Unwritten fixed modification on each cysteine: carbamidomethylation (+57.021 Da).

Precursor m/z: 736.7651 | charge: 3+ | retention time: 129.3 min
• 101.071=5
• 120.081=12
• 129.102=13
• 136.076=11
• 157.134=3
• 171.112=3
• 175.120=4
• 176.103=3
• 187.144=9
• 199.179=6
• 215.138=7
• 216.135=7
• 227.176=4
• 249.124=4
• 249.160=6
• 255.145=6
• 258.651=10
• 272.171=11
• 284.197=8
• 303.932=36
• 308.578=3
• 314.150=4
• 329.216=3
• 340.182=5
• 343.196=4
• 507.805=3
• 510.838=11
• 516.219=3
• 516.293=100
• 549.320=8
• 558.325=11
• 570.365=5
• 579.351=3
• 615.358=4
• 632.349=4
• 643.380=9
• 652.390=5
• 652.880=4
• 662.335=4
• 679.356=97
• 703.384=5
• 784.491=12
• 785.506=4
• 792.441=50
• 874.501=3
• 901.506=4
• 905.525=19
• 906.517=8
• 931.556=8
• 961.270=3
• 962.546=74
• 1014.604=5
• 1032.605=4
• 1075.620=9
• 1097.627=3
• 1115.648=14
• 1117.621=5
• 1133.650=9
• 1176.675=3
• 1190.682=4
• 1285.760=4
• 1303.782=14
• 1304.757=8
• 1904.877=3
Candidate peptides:
1. SKLIQTIFTTIGLLYPFPR 99%
Modifications: none; Chemical formula: C107H170N24O26; Calculated mass: 2207.2718 Da; Error: +0.8 ppm; Matched intensity: 79%
Identified fragments:
immonium Q: 101.071
immonium F: 120.081
immonium Y: 136.076
int. IG: 171.112
y1: 175.120
int. TI-CO: 187.144
int. LI-CO: 199.179
int. TI: 215.138
b2: 216.135
int. LI: 227.176
int. FT: 249.124
y2-NH3: 255.145
y4^2+: 258.651
y2: 272.171
int. IGL: 284.197
b3: 329.216
y5^2+: 340.182
int. IQT: 343.196
b9-H2O^2+: 507.805
y4: 516.293
b10-H2O^2+: 558.325
b5: 570.365
b11-NH3^2+: 615.358
b12-H2O^2+: 643.380
b12^2+: 652.390
y5-NH3: 662.335
y5: 679.356
b7: 784.491
y6: 792.441
y7: 905.525
b8: 931.556
y8: 962.546
b9-H2O: 1014.604
b9: 1032.605
y9: 1075.620
b10-H2O: 1115.648
b10: 1133.650
y10: 1176.675
b12-H2O: 1285.760
b12: 1303.782

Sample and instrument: Sampled organism(s): Mus musculus. Protease used: trypsin. Fragment spectra were generated by HCD and measured on Q Exactive HF-X.